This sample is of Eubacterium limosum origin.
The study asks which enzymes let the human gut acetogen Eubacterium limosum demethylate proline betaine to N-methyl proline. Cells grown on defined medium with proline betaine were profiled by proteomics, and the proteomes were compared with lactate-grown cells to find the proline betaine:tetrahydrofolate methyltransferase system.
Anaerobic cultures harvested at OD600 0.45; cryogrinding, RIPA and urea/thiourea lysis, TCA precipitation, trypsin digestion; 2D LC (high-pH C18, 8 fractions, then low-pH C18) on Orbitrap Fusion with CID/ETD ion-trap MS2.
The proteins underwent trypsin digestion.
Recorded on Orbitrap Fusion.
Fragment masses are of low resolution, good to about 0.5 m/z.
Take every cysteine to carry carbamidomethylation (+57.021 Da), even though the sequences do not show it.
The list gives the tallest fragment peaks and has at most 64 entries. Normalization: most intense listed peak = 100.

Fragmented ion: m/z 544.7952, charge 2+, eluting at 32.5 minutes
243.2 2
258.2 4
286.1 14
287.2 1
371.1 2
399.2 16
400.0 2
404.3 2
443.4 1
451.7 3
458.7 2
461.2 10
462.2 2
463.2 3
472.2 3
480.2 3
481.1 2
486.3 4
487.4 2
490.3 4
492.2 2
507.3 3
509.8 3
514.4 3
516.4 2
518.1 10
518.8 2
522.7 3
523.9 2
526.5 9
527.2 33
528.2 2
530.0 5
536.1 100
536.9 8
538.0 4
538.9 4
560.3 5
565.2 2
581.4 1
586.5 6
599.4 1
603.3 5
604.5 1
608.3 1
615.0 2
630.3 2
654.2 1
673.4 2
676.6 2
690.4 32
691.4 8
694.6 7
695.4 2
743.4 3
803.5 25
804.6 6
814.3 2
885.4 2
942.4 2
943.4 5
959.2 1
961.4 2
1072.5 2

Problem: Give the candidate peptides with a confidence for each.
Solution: DGLISLDDLK
Confidence in the match: confident, 99%
Other candidates: none close

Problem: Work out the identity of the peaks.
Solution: {"490.3": "y4", "603.3": "y5", "690.4": "y6", "803.5": "y7", "286.1": "b3", "399.2": "b4", "486.3": "b5", "472.2": "y4-H2O", "258.2": "a3", "371.1": "a4", "536.1": "parent-H2O^2", "400.0": "b4 iso1", "604.5": "y5 iso1", "691.4": "y6 iso1", "804.6": "y7 iso1"}

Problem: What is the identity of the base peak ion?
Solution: m/z 536.1: parent-H2O^2, the whole peptide after loss of water.

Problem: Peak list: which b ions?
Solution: b3, b4 and b5.